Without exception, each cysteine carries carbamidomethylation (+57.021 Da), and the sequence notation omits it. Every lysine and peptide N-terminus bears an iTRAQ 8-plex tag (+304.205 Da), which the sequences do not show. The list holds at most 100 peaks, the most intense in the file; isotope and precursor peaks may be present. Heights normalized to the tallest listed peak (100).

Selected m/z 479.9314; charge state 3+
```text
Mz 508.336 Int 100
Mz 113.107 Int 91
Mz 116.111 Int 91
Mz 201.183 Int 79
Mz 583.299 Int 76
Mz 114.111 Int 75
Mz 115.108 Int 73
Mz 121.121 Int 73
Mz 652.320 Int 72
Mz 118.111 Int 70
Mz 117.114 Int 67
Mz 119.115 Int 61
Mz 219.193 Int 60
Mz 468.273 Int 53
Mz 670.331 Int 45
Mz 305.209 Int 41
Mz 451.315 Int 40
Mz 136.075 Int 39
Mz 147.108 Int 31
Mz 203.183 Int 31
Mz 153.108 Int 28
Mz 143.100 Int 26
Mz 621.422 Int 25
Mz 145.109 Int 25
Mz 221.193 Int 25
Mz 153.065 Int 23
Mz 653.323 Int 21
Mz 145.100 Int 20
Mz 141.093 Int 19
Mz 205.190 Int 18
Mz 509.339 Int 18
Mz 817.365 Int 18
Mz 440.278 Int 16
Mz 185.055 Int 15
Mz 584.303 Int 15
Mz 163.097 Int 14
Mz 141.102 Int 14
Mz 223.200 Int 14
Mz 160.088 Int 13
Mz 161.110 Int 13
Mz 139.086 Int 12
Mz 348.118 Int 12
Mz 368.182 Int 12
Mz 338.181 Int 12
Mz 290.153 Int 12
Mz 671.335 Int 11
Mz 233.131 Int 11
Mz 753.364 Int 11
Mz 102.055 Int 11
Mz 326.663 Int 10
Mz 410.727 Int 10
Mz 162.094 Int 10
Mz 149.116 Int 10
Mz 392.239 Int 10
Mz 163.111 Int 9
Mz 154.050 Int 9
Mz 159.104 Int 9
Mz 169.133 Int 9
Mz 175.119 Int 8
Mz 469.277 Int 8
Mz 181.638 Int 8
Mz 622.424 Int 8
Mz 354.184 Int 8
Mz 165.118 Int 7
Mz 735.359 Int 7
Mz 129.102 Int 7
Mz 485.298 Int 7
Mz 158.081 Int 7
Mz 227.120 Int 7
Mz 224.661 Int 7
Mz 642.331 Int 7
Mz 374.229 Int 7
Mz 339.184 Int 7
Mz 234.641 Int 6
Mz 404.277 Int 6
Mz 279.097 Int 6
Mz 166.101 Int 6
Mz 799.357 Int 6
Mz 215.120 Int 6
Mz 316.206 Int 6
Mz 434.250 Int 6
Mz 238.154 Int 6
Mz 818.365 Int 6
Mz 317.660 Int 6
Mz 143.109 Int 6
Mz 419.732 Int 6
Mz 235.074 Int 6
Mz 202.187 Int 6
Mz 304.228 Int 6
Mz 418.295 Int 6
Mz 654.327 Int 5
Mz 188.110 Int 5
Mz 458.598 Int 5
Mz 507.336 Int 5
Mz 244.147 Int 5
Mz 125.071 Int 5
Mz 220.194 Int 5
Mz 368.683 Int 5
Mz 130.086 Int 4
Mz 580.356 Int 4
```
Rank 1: YDSM(+15.99)LGK - almost certain
PTMs: oxidation on M4
Molecular formula: C49[13C]14H104N14[15N]2O19S
Precursor error: -4.9 ppm
Share of listed intensity explained: 60%
Bond coverage: 6 of 6
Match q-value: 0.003
Peak labels: 508.336 (y2) | 113.107 (tag reporter) | 116.111 (tag reporter) | 583.299 (b2) | 114.111 (tag reporter) | 115.108 (tag reporter) | 121.121 (tag reporter) | 652.320 (b3-H2O) | 118.111 (tag reporter) | 117.114 (tag reporter) | 119.115 (tag reporter) | 468.273 (b1) | 670.331 (b3) | 305.209 (cleaved tag) | 451.315 (y1) | 136.075 (imm(Y)) | 621.422 (y3) | 653.323 (b3-H2O M+1) | 509.339 (y2 M+1) | 817.365 (b4) | 440.278 (a1) | 584.303 (b2 M+1) | 671.335 (b3 M+1) | 753.364 (b4-CH4SO) | 469.277 (b1 M+1) | 622.424 (y3 M+1) | 642.331 (a3) | 799.357 (b4-H2O) | 818.365 (b4 M+1) | 419.732 (y5-NH3(2+)) | 654.327 (b3-H2O M+2) | 458.598 (prec-CH4SO(3+))

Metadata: The material is from Microcystis aeruginosa. Conditions of this sample: strain: FACHB-905; material: cells; medium: BG-11 with varied phosphorus; time: 7 days; mixed conditions: phosphorus 5.4 mg/L (2 replicates), 0.054 mg/L (3 replicates), 0 mg/L (3 replicates); fraction: SCX fraction 8. The digestion used trypsin. Instrument: Q Exactive HF (fragmentation by HCD).